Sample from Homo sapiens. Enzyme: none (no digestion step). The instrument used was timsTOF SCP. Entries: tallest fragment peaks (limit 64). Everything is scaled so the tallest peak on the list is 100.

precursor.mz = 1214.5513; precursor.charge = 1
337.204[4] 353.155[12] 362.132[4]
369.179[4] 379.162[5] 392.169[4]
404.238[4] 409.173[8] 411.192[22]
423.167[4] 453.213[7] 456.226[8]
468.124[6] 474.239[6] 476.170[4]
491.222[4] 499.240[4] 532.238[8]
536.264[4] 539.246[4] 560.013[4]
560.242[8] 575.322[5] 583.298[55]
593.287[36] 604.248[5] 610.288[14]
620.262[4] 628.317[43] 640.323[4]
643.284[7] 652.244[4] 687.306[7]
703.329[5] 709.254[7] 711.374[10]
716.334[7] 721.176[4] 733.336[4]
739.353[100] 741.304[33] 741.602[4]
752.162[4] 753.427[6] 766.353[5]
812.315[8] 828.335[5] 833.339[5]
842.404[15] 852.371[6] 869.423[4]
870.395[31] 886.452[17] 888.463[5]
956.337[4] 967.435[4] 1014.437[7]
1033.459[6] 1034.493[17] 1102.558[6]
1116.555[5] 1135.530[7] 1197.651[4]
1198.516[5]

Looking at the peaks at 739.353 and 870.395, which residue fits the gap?
Subtraction gives 131.042, which matches the residue mass of methionine (M) (131.040).

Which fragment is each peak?
353.16 = internal SHQ; 423.17 = internal QMY; 456.23 = b4-H2O; 474.24 = b4; 539.25 = internal WSHQ; 593.29 = b5-H2O; 604.25 = y4; 739.35 = b6; 741.30 = y5; 828.34 = y6; 842.40 = a7; 870.40 = b7; 1033.46 = b8

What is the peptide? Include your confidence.
SIWSHQMYY (99%)

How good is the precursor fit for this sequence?
We calculate m/z 1214.5299, so the error is +17.6 ppm.

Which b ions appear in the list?
b4, b6, b7 and b8.

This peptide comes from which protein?
Transmembrane 9 superfamily member 2 (TM9SF2, Q99805), residues 545 to 553.